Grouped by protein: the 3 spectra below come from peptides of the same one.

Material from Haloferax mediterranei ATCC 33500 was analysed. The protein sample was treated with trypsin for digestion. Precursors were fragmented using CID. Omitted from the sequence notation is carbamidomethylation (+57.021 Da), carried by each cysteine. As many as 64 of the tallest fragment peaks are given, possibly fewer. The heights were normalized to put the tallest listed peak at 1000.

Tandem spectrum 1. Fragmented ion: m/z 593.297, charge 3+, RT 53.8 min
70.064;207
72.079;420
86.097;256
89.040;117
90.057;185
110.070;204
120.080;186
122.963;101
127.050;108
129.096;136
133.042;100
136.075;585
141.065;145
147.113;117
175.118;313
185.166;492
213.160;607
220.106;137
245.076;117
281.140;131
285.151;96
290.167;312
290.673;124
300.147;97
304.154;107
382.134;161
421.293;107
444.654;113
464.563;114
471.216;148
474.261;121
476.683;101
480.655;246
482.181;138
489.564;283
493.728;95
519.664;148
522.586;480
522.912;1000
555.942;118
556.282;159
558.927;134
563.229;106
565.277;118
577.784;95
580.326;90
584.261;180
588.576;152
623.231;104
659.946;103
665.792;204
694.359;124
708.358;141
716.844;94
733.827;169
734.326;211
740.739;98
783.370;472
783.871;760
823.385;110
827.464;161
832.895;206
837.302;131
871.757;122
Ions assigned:
175.118 y1 +R
290.167 y4^2 +FKE
708.358 y5 +E
823.385 y6 +D
493.728 y7^2 +Y
733.827 y11^2
783.370 y12^2 +V
832.895 y13^2 +V
213.160 b2 +LV
185.166 a2
382.134 internal HED
72.079 imm(V)
86.097 imm(L/I)
110.070 imm(H)
120.080 imm(F)
136.075 imm(Y)
734.326 y11^2 13C
783.871 y12^2 13C
Ranking:
1. LVVHEDVYDEFKER: 0.99

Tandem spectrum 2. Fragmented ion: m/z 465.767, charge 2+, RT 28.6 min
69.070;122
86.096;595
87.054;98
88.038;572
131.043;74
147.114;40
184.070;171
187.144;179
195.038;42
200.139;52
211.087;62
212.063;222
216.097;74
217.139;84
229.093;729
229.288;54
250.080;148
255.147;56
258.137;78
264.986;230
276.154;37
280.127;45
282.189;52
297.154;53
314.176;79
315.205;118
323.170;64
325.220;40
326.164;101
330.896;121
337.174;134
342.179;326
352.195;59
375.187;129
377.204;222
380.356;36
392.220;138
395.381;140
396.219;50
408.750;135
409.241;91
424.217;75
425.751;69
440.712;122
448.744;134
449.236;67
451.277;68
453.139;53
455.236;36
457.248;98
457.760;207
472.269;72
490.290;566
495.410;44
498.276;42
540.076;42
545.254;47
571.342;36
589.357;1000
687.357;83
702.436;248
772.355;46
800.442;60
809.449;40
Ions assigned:
147.114 y1 +K
276.154 y2 +E
377.204 y3 +T
490.290 y4 +I
589.357 y5 +V
702.436 y6 +I
408.750 y7^2 +N
229.093 b2 +NN
342.179 b3 +I
472.269 y4-H2O
571.342 y5-H2O
212.063 b2-NH3
424.217 b4-NH3
87.054 a1
314.176 a3
457.248 prec-NH3^2
86.096 imm(L/I)
Ranking:
1. NNIVITEK: 0.99

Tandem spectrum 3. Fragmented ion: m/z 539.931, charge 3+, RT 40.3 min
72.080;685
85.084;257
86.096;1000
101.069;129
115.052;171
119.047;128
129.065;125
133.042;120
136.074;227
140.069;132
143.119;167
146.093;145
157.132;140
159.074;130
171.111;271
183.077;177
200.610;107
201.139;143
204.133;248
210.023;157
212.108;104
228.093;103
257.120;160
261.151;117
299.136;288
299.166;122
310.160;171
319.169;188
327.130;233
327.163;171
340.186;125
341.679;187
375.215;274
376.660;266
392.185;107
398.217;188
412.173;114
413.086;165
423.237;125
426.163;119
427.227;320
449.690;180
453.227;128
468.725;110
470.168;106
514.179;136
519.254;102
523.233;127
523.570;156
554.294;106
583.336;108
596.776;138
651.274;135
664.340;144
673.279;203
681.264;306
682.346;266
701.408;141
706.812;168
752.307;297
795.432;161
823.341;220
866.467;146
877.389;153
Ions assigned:
204.133 y2 +GK
261.151 y3 +G
681.264 y6 +CEM
752.307 y7 +A
376.660 y7^2
823.341 y8 +A
412.173 y8^2
171.111 b2 +VA
299.166 b3 +Q
427.227 b4 +Q
682.346 b7 +PGT
795.432 b8 +L
866.467 b9 +A
664.340 b7-H2O
143.119 a2
159.074 internal GT
72.080 imm(V)
86.096 imm(L/I)
101.069 imm(Q)
133.042 imm(C(cam))
Ranking:
1. VAQQPGTLAACEMGGK: 0.99

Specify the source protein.
Aldehyde dehydrogenase (putA, I3R3V2).

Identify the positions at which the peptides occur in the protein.
VAQQPGTLAACEMGGK (239-254), NNIVITEK (255-262), LVVHEDVYDEFKER (290-303).

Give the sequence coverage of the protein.
Coverage = 38/507 residues = 7%.